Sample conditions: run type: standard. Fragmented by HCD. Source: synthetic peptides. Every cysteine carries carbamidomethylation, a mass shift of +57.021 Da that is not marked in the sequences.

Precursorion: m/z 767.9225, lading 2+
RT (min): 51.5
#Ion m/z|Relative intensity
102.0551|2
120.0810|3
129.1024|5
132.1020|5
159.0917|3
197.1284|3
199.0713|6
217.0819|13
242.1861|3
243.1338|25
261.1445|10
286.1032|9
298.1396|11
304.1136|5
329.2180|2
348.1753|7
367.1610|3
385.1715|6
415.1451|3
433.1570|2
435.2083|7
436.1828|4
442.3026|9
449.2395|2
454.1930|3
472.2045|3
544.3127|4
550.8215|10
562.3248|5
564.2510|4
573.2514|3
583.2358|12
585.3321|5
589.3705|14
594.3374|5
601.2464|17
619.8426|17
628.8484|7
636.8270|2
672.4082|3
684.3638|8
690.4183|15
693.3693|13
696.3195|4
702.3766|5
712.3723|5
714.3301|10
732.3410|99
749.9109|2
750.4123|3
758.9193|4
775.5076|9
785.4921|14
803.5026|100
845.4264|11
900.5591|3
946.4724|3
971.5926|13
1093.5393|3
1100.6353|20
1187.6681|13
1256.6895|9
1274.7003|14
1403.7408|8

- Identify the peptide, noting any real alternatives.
  KISLFTLPAESSEI, secure

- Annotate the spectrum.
  102.0551 = immonium E; 120.0810 = immonium F; 132.1020 = y1; 199.0713 = ES-H2O internal; 217.0819 = ES internal; 242.1861 = b2; 243.1338 = y2-H2O; 261.1445 = y2; 286.1032 = ESS-H2O internal; 298.1396 = PAE internal; 304.1136 = ESS internal; 329.2180 = b3; 348.1753 = y3; 385.1715 = PAES internal; 433.1570 = ESSE internal; 435.2083 = y4; 442.3026 = b4; 449.2395 = SLFT internal; 472.2045 = PAESS internal; 550.8215 = b10++; 564.2510 = y5; 585.3321 = b11-H2O++; 589.3705 = b5; 594.3374 = b11++; 601.2464 = PAESSE internal; 628.8484 = b12-H2O++; 672.4082 = b6-H2O; 690.4183 = b6; 693.3693 = b13-H2O++; 702.3766 = b13++; 714.3301 = y7-H2O; 732.3410 = y7; 758.9193 = precursor-H2O++; 775.5076 = a7; 785.4921 = b7-H2O; 803.5026 = b7; 845.4264 = y8; 900.5591 = b8; 946.4724 = y9; 971.5926 = b9; 1093.5393 = y10; 1100.6353 = b10; 1187.6681 = b11; 1256.6895 = b12-H2O; 1274.7003 = b12; 1403.7408 = b13